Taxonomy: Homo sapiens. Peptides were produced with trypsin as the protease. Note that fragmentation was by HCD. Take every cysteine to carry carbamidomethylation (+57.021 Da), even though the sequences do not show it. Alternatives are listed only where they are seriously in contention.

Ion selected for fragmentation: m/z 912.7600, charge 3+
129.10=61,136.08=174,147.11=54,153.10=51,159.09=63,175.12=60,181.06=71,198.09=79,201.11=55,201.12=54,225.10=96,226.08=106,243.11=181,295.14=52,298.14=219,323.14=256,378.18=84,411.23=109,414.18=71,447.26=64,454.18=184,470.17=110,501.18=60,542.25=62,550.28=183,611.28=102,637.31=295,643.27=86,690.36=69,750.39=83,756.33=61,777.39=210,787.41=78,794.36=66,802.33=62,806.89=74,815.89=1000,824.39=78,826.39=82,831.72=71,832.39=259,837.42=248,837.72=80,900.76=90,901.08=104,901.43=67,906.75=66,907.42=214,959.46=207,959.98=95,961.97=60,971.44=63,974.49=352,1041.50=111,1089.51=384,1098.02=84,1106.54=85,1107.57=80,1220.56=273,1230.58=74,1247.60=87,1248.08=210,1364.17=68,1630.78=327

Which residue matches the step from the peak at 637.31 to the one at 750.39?
The residue mass of leucine or isoleucine (L/I) is 113.08, which matches the gap of 113.08.

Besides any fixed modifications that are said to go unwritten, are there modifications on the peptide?
No, none to report.

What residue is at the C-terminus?
R, arginine.

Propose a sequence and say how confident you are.
QNPMANYSSIPAEIMDHSISPFMR (almost certain, 99%)

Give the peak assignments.
* 815.89 = y14++
* 1089.51 = y9
* 974.49 = y8
* 1630.78 = y14
* 637.31 = y5
* 1220.56 = y10
* 323.14 = b3-NH3
* 837.42 = y7
* 298.14 = internal PAE
* 907.42 = y16-NH3++
* 959.46 = y17++
* 454.18 = b4-NH3
* 550.28 = y4
* 243.11 = b2
* 136.08 = imm(Y)
* 411.23 = internal IPAE
* 226.08 = b2-NH3
* 225.10 = b2-H2O
* 1098.02 = y19++
* 750.39 = y6
* 806.89 = y14-H2O++
* 414.18 = internal NPMA
* 906.75 = precursor-H2O+++
* 802.33 = b7-NH3
* 175.12 = y1
* 201.12 = internal SI